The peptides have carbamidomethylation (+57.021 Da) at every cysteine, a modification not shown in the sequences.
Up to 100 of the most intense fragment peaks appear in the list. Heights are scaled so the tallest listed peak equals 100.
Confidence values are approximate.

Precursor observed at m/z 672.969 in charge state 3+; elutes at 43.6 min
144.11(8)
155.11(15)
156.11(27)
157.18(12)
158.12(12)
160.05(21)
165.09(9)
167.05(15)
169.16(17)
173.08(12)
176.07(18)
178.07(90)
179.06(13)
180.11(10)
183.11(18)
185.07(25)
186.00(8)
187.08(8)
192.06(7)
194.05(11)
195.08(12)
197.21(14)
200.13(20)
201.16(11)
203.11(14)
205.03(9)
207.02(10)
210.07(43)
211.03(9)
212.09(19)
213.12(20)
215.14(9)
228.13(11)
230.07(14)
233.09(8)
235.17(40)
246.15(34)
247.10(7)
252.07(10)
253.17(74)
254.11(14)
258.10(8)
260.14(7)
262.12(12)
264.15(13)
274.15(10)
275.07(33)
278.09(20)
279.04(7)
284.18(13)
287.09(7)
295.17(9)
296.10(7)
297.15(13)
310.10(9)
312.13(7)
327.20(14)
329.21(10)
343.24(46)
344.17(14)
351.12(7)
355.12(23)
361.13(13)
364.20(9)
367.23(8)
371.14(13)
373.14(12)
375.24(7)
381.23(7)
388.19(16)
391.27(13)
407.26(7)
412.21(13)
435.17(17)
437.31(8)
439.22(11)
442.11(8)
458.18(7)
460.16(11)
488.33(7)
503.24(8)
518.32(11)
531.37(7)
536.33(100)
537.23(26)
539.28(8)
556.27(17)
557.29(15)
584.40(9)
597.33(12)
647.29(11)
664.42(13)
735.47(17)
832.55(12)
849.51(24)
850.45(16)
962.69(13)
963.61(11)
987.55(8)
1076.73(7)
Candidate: ETCNCLYNINAKPGEPH
How sure: high, 99%
Mods: only the fixed ones
Intensity explained: 26%
Cleavage: one end was not made by the enzyme
Order not shown by the fragments: E1-C3, N4-Y7, N8-I9, G14-E15
Matched peaks: 156.11 (y1) | 253.17 (y2) | 439.22 (y4) | 536.33 (y5) | 664.42 (y6) | 735.47 (y7) | 849.51 (y8) | 1076.73 (y10) | 391.27 (b3) | 235.17 (y2-H2O) | 364.20 (y3-H2O) | 518.32 (y5-H2O) | 213.12 (b2-H2O) | 537.23 (y5 iso1) | 850.45 (y8 iso1)

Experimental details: The digest was prepared with trypsin. Fragmentation | HCD. Fragment masses are of low resolution, good to about 0.5 m/z.